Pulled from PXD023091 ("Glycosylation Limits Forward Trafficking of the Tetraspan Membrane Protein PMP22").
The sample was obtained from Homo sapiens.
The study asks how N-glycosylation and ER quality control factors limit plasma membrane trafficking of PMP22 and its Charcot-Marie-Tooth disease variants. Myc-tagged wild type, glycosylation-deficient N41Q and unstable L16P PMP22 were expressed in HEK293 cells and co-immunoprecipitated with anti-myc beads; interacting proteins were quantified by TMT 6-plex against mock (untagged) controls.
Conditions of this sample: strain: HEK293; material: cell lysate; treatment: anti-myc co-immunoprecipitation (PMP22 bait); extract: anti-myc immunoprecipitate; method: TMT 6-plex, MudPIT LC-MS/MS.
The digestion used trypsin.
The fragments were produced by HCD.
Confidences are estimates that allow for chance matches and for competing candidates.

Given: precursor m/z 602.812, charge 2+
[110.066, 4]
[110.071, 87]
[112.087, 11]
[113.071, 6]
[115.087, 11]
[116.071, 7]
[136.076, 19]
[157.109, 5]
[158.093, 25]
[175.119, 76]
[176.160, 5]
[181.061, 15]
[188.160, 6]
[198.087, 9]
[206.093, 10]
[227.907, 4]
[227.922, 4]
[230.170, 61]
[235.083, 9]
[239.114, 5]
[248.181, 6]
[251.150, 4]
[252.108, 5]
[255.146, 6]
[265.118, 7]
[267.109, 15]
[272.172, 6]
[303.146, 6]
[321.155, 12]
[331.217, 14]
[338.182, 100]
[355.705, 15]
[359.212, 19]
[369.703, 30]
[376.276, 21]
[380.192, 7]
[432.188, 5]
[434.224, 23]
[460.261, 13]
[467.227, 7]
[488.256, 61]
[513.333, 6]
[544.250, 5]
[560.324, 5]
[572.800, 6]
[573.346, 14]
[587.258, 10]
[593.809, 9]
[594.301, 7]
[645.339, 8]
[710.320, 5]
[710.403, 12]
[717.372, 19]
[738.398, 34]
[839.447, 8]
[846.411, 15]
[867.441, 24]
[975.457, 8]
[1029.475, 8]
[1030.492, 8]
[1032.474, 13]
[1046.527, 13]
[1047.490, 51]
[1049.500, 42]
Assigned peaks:
y1 175.119
y2 338.182
y3 467.227
y5 717.372
y6 846.411
b1 359.212
b2 488.256
b4 738.398
b4++ 369.703
b5 867.441
b5++ 434.224
y1-H2O 157.109
y1-NH3 158.093
y2-NH3 321.155
y4-NH3 587.258
a1 331.217
a2 460.261
a3 573.346
a4 710.403
a5 839.447
precursor-H2O++ 593.809
precursor-NH3++ 594.301
int HE-CO 239.114
int IH 251.150
int HE 267.109
int EIH 380.192
imm. H 110.071
imm. R-NH3 112.087
imm. Y 136.076
tag ion 230.170
Possible peptides:
* (tmt)-EEIHEYR 95%
Calculated mass: 1203.6087 Da
From protein: Alpha-internexin (INA, Q16352)
Position in protein: 310-316
Organism: Homo sapiens
Observed mass: 1203.609 Da
Residues whose order the peaks leave open: I3-H4